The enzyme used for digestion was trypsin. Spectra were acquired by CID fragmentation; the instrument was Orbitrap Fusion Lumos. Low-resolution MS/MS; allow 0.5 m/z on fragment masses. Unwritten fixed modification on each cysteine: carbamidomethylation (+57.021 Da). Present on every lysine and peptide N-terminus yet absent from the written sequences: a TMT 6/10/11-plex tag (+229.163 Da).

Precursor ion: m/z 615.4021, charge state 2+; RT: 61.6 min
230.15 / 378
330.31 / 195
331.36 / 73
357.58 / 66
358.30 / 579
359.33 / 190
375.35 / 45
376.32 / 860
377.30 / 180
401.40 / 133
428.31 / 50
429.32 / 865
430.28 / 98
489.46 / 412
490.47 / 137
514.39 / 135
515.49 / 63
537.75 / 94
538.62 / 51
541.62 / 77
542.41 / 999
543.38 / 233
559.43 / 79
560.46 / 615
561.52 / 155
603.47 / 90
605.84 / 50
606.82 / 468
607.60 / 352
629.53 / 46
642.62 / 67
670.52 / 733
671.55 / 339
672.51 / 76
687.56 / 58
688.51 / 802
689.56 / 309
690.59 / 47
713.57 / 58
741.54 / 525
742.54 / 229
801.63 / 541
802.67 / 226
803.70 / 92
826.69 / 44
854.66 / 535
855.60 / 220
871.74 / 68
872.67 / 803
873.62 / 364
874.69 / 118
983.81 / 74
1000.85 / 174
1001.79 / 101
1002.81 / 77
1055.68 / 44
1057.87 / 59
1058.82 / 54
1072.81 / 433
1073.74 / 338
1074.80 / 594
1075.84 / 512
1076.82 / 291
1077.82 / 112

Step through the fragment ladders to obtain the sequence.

Given a precursor m/z of 615.4021 and a charge of 2+, the neutral mass equals 1228.790 Da.

y ions: C-terminus first, starting mass water plus a proton (19.018):
y1 376.32: +357.30 = K(+229.16)
y2 489.46: +113.14 = L/I
y3 560.46: +71.00 = A
y4 688.51: +128.05 = Q
y5 801.63: +113.12 = L/I
y6 872.67: +71.04 = A
What is left from the last y ion to MH+: 357.13 = Q with the terminal +229.16

b series, N-terminal end first, starting from the mass of a proton (1.007):
b1 358.30: +357.29 = Q with the terminal +229.16
b2 429.32: +71.02 = A
b3 542.41: +113.09 = L/I
b4 670.52: +128.11 = Q
b5 741.54: +71.02 = A
b6 854.66: +113.12 = L/I
The whole peptide (MH+ - H2O) lies 357.13 above the last b ion, matching K(+229.16)

The peptide that matches is QAIQAIK, with a calculated mass of 1228.791 Da. Telling L from I takes more than these masses.

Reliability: almost certain
Ion assignments: a_1 at 330.31, b_1 at 358.30, y_1 at 376.32, y_1 M+1 at 377.30, a_2 or y_5++ at 401.40, b_2 at 429.32, b_2 M+1 at 430.28, y_2 at 489.46, y_2 M+1 at 490.47, a_3 at 514.39, b_3 at 542.41, b_3 M+1 at 543.38, y_3 at 560.46, y_3 M+1 at 561.52, p-H2O++ at 606.82, b_4 at 670.52, b_4 M+1 at 671.55, y_4 at 688.51, y_4 M+1 at 689.56, a_5 at 713.57, b_5 at 741.54, b_5 M+1 at 742.54, y_5 at 801.63, y_5 M+1 at 802.67, a_6 at 826.69, b_6 at 854.66, y_6 at 872.67, y_6 M+1 at 873.62